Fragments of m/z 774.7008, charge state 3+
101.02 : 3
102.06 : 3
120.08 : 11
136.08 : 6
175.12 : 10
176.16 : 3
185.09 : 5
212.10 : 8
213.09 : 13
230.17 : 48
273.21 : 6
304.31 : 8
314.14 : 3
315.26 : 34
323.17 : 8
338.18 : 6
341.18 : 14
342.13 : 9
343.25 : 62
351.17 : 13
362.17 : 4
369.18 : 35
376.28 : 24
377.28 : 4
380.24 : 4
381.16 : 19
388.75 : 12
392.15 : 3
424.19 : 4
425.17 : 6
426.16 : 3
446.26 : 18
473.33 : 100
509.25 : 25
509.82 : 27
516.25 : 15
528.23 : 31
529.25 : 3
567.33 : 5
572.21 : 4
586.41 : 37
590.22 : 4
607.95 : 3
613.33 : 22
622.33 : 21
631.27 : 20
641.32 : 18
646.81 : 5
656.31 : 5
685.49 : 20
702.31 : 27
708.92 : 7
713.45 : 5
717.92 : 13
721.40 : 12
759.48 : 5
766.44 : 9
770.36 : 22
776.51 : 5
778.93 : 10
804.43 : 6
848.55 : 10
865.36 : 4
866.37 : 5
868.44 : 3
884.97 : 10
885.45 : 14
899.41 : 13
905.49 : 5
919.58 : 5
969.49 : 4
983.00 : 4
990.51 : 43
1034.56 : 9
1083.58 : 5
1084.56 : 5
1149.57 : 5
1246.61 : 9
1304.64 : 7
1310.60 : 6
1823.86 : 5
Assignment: [+229.1629]-C[+47.9847]FIEEIPDETM[+15.9949]VIGNYR
Conf.: 90%
PTMs: a TMT 6/10/11-plex tag on the N-terminus, trioxidation on C1 and oxidation on M11
Monoisotopic mass: 2321.0758 Da
Precursor mass error: +2.0 ppm
Share of listed intensity explained: 29%
Bonds covered: 13 of 16
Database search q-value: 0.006
Observed mass: 2321.081 Da
Residues whose order the peaks leave open: P7-E9, G14-N15
Fragment annotation: 230.17 cleaved tag; 528.23 b2; 509.25 y4; 613.33 a3; 770.36 b4; 622.33 y5; 381.16 b1; 641.32 b3; 899.41 b5; 721.40 y6; 120.08 immonium F; 175.12 y1; 342.13 internal PDE; 1246.61 y11-CH4SO; 136.08 immonium Y; 1310.60 y11; 338.18 y2; 646.81 y11-H2O++; 590.22 internal PDETM[+15.9949]; 969.49 y8; 868.44 y7; 102.06 immonium E

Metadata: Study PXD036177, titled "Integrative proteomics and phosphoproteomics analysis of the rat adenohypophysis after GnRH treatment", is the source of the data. The sample analysed here came from Rattus norvegicus. The sample: material: adenohypophysis; multiplexed conditions: negative control and GnRH (gonadorelin) treated. Proteins were proteolysed with trypsin. Fragmentation by HCD; spectra measured on Q Exactive HF.